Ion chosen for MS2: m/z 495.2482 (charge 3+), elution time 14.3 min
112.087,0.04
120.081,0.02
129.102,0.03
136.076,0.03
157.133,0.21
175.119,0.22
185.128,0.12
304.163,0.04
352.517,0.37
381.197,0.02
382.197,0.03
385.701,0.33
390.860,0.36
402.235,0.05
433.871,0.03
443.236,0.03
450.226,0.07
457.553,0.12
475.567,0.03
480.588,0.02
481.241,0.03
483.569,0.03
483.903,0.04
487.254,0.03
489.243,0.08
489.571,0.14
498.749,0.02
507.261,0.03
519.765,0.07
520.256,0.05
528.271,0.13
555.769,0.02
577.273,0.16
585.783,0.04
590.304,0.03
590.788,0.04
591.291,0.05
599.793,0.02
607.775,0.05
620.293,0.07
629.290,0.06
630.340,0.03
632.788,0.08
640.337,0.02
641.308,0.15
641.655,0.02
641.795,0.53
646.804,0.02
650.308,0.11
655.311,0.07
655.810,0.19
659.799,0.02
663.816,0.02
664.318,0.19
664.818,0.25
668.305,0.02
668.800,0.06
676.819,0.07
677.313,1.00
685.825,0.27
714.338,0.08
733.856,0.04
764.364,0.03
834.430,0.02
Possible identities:
1) LAEDREYFRER (almost certain)
Modifications: none
Formula: C64H98N20O21
Precursor mass error: +0.8 ppm
Backbone bonds with an ion: 8 of 10
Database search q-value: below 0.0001
Precursor neutral mass: 1482.723 Da
Stretches of unproven order: Y7-R9
Ions assigned:
112.09 → imm R-17
120.08 → imm F
136.08 → imm Y
157.13 → a(2)
175.12 → y(1)
185.13 → b(2)
304.16 → y(2)
385.70 → y(5)^2+
390.86 → y(8)^3+
433.87 → y(9)^3+
443.24 → y(3)-17
450.23 → y(6)^2+
457.55 → y(10)^3+
489.24 → precursor-18^3+
489.57 → precursor-17^3+
519.77 → y(7)-17^2+
528.27 → y(7)^2+
577.27 → y(8)-17^2+
585.78 → y(8)^2+
590.30 → y(4)-17
590.79 → b(9)^2+
591.29 → b(9)^2+ iso1
641.31 → y(9)-18^2+
641.80 → y(9)-17^2+
646.80 → b(10)-17^2+
650.31 → y(9)^2+
655.31 → b(10)^2+
676.82 → y(10)-18^2+
677.31 → y(10)-17^2+
685.83 → y(10)^2+
714.34 → b(6)

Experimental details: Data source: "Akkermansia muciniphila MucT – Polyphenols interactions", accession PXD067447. The material is from Akkermansia muciniphila ATCC BAA-835. Experimental condition: strain: MucT (ATCC BAA-835); material: cells; medium: basal medium; treatment: vehicle control; time: 21 h. enzyme=trypsin. Which instrument and fragmentation? Orbitrap Exploris 480 and HCD.